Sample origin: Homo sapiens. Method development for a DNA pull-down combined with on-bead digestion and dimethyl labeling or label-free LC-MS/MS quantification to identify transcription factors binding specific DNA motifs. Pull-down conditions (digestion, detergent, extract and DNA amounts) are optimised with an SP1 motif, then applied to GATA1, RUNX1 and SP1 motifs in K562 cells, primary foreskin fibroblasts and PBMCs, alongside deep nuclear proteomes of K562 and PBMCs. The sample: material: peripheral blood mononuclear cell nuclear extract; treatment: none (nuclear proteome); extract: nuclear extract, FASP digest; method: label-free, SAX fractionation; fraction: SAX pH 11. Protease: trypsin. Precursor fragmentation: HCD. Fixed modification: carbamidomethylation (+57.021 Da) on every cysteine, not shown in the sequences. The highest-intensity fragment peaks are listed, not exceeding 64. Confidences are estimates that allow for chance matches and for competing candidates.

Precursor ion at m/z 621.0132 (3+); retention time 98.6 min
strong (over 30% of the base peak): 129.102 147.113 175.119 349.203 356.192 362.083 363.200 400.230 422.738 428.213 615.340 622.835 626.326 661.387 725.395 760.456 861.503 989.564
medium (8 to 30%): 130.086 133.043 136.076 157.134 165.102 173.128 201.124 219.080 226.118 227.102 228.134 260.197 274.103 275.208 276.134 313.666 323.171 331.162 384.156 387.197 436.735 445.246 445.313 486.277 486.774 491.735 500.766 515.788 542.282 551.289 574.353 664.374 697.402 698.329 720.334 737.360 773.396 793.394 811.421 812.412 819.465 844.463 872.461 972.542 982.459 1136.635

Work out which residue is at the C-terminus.
It is lysine (K).

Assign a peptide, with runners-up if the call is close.
RKDPEVFQTVSEGLKK, 99%

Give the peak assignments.
861.503: y8, 661.387: y6, 725.395: b6, 129.102: y1-H2O, 400.230: b3, 760.456: y7, 626.326: b5, 363.200: b6++, 615.340: precursor-NH3+++, 147.113: y1, 422.738: y8-NH3++, 989.564: y9, 872.461: b7, 1136.635: y10, 972.542: y9-NH3, 445.313: y4, 276.134: internal FQ, 551.289: b9++, 500.766: b8++, 275.208: y2, 486.774: y9-NH3++, 542.282: b9-H2O++, 130.086: y1-NH3, 697.402: a6, 173.128: internal TV-CO, 844.463: a7, 313.666: b5++, 227.102: internal PE, 274.103: internal SEG, 436.735: b7++, 201.124: internal TV, 486.277: y9-H2O++, 574.353: y5

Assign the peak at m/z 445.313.
m/z 445.313 = y4; the last 4 residues (GLKK), charge 1+.